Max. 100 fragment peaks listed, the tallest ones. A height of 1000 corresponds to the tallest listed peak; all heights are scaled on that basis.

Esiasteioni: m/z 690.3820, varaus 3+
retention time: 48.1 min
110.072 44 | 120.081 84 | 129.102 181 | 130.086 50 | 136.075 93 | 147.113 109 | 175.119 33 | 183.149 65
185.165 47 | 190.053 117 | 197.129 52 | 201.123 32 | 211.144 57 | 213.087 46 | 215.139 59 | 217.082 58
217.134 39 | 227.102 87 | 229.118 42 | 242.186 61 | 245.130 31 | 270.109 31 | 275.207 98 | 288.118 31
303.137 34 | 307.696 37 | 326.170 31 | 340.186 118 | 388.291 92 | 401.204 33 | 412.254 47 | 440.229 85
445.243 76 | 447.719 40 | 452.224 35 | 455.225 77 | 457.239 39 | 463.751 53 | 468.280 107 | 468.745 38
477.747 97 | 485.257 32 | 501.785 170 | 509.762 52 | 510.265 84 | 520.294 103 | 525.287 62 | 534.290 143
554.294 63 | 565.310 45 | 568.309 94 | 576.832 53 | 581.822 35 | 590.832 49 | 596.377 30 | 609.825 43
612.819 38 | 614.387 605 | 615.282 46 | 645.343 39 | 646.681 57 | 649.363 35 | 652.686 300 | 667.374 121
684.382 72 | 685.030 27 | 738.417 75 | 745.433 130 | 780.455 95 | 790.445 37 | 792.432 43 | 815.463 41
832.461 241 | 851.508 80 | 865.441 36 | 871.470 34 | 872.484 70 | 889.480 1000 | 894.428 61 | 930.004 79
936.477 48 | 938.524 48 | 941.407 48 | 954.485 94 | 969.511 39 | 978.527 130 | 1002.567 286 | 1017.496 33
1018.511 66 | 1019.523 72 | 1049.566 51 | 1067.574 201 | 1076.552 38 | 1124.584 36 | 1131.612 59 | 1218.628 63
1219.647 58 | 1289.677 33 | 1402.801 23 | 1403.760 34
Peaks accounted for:
- y1-H2O, 129.102
- y1-NH3, 130.086
- y1, 147.113
- a2, 183.149
- b2, 211.144
- int(PD), 213.087
- int(SE), 217.082
- int(PE), 227.102
- int(LK), 242.186
- int(ASE-H2O), 270.109
- y2, 275.207
- int(ASE), 288.118
- y5(2+), 307.696
- b3, 326.170
- int(PEL), 340.186
- y3, 388.291
- int(IASE), 401.204
- y8(2+), 445.243
- int(PDNK), 455.225
- int(DNKV), 457.239
- int(PELK), 468.280
- y9(2+), 501.785
- b10-H2O(2+), 525.287
- b10(2+), 534.290
- int(PDNKV), 554.294
- b5, 568.309
- b11-H2O(2+), 581.822
- b11(2+), 590.832
- y5-H2O, 596.377
- y11(2+), 609.825
- y5, 614.387
- y12(2+), 645.343
- b6-H2O, 649.363
- y18(3+), 652.686
- b6, 667.374
- precursor-H2O(3+), 684.382
- y6, 745.433
- b7, 780.455
- y15(2+), 815.463
- y7, 832.461
- b8, 851.508
- y8-H2O, 871.470
- y16(2+), 872.484
- y8, 889.480
- y17(2+), 930.004
- b9, 938.524
- y18-H2O(2+), 969.511
- y18(2+), 978.527
- y9, 1002.567
- b10-H2O, 1049.566
- b10, 1067.574
- y10, 1131.612
- y11, 1218.628
- y12, 1289.677
Plausible peptides:
- LPDNKVIASELGSMPELKK (confidence 0.99)
Modified residues: none
Chemical formula: C91H157N23O29S
Calculated monoisotopic mass: 2068.1238 Da
Explained intensity: 71%
Protein match: Leucine--tRNA ligase, cytoplasmic (LARS1, Q9P2J5)
Measured neutral mass: 2068.124 Da

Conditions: The sample derives from Homo sapiens. Proteolysis was carried out with trypsin. How were the ions fragmented? By HCD.